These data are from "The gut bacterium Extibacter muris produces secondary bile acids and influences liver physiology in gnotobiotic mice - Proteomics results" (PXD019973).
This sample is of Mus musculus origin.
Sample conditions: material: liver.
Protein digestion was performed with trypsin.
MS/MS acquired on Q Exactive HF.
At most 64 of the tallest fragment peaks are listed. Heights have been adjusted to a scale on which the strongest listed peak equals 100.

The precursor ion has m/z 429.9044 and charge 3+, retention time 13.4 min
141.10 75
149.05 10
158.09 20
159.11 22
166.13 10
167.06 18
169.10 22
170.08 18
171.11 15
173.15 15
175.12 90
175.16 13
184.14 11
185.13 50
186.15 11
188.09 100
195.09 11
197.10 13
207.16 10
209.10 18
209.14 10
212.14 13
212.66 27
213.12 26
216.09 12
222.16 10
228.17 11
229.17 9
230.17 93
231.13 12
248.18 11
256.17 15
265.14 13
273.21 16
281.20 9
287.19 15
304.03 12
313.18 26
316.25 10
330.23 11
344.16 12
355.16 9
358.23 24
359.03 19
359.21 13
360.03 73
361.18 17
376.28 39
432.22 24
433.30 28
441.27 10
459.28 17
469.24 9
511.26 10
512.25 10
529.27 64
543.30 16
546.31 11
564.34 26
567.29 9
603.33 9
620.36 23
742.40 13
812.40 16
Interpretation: [+229.1629]-GATSGRPAGER, 99%
Modified residues: a TMT 6/10/11-plex tag on the N-terminus
Chemical formula: C49[13C]4H91N18[15N]O18
Precursor error: +1.5 ppm
Backbone bonds with an ion: 9 of 10
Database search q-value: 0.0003
Taxon: Mus musculus
Measured neutral mass: 1286.691 Da
Peak identities: [(158.09, "y1-NH3"), (175.12, "y1"), (230.17, "intact tag"), (265.14, "y5(2+)"), (287.19, "b1"), (330.23, "a2"), (344.16, "y3-NH3"), (355.16, "internal-PAGE"), (358.23, "b2"), (361.18, "y3"), (432.22, "y4"), (441.27, "b3-H2O"), (459.28, "b3"), (511.26, "y5-H2O"), (512.25, "y5-NH3"), (529.27, "y5"), (546.31, "b4"), (603.33, "b5"), (812.40, "y8-NH3")]